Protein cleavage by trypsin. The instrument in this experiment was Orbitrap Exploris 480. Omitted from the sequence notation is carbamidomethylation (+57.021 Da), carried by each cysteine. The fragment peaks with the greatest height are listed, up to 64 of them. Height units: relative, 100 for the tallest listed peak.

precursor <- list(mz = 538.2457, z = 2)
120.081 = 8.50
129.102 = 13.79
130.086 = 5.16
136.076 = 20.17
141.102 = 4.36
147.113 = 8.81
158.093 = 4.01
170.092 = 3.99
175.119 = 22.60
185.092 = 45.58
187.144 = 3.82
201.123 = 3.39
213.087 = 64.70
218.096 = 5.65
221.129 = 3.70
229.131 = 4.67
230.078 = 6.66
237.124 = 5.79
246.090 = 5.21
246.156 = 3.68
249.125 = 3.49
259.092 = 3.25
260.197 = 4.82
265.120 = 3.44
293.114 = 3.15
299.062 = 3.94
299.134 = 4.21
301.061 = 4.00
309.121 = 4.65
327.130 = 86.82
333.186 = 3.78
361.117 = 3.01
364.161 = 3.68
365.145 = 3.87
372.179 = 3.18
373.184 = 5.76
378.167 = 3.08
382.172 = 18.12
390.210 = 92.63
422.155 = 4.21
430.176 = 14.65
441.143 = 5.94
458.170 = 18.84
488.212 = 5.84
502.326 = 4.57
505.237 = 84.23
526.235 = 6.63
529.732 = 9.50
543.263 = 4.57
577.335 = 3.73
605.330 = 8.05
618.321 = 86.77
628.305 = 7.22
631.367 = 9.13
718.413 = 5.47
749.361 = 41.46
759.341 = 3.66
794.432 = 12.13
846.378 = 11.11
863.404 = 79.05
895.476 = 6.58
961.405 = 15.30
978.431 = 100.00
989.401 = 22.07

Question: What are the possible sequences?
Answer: PDNMIDGSAR (99%)

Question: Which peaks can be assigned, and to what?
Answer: 158.093 y1-NH3; 175.119 y1; 185.092 a2; 213.087 b2; 218.096 int NM-CO; 229.131 y2-NH3; 230.078 int DN; 246.090 int NM; 246.156 y2; 299.134 a3; 309.121 b3-H2O; 327.130 b3; 333.186 y3; 361.117 int DNM; 373.184 y4-NH3; 390.210 y4; 430.176 a4; 441.143 b4-NH3; 458.170 b4; 488.212 y5-NH3; 505.237 y5; 529.732 p-NH3^2; 618.321 y6; 749.361 y7; 846.378 y8-NH3; 863.404 y8; 961.405 y9-NH3; 978.431 y9

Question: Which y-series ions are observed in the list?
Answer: y1, y2, y3, y4, y5, y6, y7, y8 and y9.

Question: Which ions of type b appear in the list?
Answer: b2, b3 and b4.

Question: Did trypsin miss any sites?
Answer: No missed sites.

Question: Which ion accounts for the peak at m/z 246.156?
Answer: m/z 246.156 represents y2, namely the last 2 residues (AR), charge 1+.